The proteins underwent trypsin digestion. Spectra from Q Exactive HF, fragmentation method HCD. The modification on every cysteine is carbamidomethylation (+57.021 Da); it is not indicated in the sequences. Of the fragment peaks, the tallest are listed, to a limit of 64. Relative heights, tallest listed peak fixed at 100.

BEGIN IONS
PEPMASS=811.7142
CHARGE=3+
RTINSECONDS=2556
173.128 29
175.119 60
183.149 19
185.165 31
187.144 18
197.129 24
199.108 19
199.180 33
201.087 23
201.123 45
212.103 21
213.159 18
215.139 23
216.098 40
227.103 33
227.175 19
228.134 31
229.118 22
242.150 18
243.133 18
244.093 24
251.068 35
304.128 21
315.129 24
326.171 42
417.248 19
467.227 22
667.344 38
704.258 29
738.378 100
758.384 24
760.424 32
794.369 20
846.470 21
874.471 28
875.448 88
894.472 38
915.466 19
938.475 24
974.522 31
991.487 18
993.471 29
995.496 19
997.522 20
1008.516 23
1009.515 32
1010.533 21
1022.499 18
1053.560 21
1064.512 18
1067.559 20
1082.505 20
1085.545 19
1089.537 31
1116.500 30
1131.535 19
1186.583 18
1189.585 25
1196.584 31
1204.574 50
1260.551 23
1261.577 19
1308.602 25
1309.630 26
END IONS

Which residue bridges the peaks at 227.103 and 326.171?
Peak-to-peak difference 99.068; matches valine (V), residue mass 99.068.

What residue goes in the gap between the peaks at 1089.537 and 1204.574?
The gap amounts to 115.037; the matching residue is aspartate (D) at residue mass 115.027.

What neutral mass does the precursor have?
The calculation (m/z − 1.00728) × 3 returns 2432.121 Da.

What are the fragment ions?
y1: 175.12
a2: 199.11
b2: 227.10
b3: 326.17
y3: 417.25
b7: 758.38
y6: 760.42
y7: 875.45
y8: 974.52
y9: 1089.54
b10: 1116.50
y10: 1204.57

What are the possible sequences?
  PEVIGFDDENLDDVDETLIER (confidence 0.99)